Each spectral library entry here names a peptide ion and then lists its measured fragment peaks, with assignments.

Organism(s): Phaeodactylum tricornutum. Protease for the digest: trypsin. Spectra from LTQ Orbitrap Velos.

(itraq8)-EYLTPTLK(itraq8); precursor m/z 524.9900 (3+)
(136.076,268) [Imm-Y];
(145.109,141);
(171.113,157) [int TP-CO];
(175.119,290);
(199.108,166) [int TP];
(201.184,236);
(205.190,120);
(213.087,143);
(219.194,374);
(221.194,154);
(223.201,136);
(305.210,243) [whole tag];
(381.753,355) [y4++];
(418.293,320);
(434.253,532) [b1];
(440.261,195);
(451.315,1000) [y1];
(508.337,208);
(515.829,146);
(551.313,131);
(564.400,394) [y2];
(565.360,204);
(569.319,149) [a2];
(595.368,142);
(597.315,978) [b2];
(604.358,247);
(636.398,244);
(648.385,127);
(653.374,200);
(665.449,338) [y3];
(675.435,170);
(710.399,596) [b3];
(743.439,135);
(744.461,360);
(761.470,131);
(762.500,548) [y4];
(793.438,371) [b4-H2O];
(811.447,270) [b4];
(900.555,130);
(906.562,125)
Estimated confidence: 99%

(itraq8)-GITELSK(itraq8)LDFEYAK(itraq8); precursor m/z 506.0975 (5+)
(102.055,225) [Imm-E];
(136.076,802) [Imm-Y];
(153.107,101);
(219.194,142);
(221.194,118);
(229.118,69) [int LD];
(231.098,117) [int TE];
(235.107,135) [int YA];
(261.680,103) [y2++];
(277.118,144) [int FE];
(279.679,88);
(288.684,86);
(305.209,149) [whole tag];
(343.211,78) [y3++];
(344.202,129);
(362.231,523) [b1];
(418.293,98);
(440.608,83);
(447.320,118) [a2];
(451.315,1000) [y1];
(475.315,483) [b2];
(489.329,75);
(502.326,111) [int SK(itraq8)-H2O];
(516.313,87);
(516.644,113);
(520.333,69) [int SK(itraq8)];
(522.352,692) [y2];
(538.348,136);
(558.353,110) [b3-H2O];
(576.362,133) [b3];
(603.374,219);
(661.416,78) [int K(itraq8)LD];
(669.413,223) [b7++];
(685.415,376) [y3];
(705.405,427) [b4];
(748.447,157) [int SK(itraq8)LD];
(783.467,170) [b9++];
(814.453,100) [y4];
(815.461,214);
(921.527,97) [b11++]
Estimated confidence: 99%